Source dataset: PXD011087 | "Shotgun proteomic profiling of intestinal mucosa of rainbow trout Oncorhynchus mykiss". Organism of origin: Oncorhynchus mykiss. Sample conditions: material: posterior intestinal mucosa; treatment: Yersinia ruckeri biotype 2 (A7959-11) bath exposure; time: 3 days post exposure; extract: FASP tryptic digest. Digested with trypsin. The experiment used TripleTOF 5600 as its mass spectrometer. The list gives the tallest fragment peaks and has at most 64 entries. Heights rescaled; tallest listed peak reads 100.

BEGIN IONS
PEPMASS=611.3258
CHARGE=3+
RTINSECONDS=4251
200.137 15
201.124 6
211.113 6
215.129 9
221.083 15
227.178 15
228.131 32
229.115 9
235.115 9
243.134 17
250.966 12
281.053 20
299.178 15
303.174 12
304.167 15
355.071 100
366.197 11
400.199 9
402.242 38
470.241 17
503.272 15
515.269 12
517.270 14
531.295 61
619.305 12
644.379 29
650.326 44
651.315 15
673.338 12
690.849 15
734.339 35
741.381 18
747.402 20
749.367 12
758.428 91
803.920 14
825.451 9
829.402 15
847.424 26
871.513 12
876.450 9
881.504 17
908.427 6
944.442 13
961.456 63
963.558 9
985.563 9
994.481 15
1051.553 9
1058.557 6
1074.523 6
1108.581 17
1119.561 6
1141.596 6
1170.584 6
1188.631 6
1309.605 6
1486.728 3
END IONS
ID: DLKDFDLNINLEVAGR [99%]
Monoisotopic mass: 1830.9476 Da
Precursor mass error: +4.4 ppm
Intensity explained: 43%
Cleavages seen: 10 of 15
Residues whose order the peaks leave open: D1-L2, K3-F5, A14-R16
Annotation:
a2: 201.12
b2: 229.12
int(LE): 243.13
y3: 303.17
y4: 402.24
y5: 531.30
b5: 619.31
y6: 644.38
b6: 734.34
y7-NH3: 741.38
y7: 758.43
b7-H2O: 829.40
b7: 847.42
y8: 871.51
b8-NH3: 944.44
b8: 961.46
b10-H2O: 1170.58